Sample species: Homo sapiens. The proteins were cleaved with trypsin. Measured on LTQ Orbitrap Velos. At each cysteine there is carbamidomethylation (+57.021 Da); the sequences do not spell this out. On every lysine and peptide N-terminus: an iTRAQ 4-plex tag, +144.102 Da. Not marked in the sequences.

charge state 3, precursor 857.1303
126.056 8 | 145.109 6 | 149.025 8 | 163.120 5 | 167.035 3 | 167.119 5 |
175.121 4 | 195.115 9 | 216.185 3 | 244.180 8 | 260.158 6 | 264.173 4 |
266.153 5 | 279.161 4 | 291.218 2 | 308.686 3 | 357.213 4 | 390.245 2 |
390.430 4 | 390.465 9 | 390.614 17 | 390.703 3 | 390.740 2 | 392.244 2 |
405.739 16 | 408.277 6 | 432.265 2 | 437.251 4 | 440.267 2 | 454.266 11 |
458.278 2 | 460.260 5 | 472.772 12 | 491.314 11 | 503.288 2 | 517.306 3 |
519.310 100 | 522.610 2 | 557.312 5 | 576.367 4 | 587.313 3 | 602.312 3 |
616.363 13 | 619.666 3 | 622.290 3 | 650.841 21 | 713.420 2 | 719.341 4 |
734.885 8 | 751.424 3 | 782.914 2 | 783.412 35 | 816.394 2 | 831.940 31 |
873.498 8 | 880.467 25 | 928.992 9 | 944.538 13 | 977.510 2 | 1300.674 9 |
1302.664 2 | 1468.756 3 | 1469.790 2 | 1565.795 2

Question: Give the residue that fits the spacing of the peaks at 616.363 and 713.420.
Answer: The residue mass of proline (P) is 97.053, which matches the gap of 97.057.

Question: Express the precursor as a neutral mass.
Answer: 2568.369 Da, from (m/z − 1.00728) × 3.

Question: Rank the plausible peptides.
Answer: VFQPPPPPPPAPSGDAPAEKER
Confidence in the match: confident, 99%

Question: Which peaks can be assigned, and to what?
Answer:
intact tag: 145.109
PP-CO internal: 167.119
y1: 175.121
PP internal: 195.115
a1: 216.185
b1: 244.180
PPA internal: 266.153
y6++: 437.251
PPPPA internal: 460.260
y7++: 472.772
a3: 491.314
b3: 519.310
PPPPPA internal: 557.312
y3: 576.367
y10++: 602.312
b4: 616.363
y11++: 650.841
b5: 713.420
y13++: 734.885
y14++: 783.412
y15++: 831.940
y6: 873.498
y16++: 880.467
y17++: 928.992
y7: 944.538
y11: 1300.674
y13: 1468.756

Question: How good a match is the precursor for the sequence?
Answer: Using the theoretical m/z of 857.1266, one obtains an error of +4.3 ppm.

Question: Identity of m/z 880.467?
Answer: m/z: 880.467 | Ion: y16++ | Description: the last 16 residues (PPPPAPSGDAPAEKER), charge 2+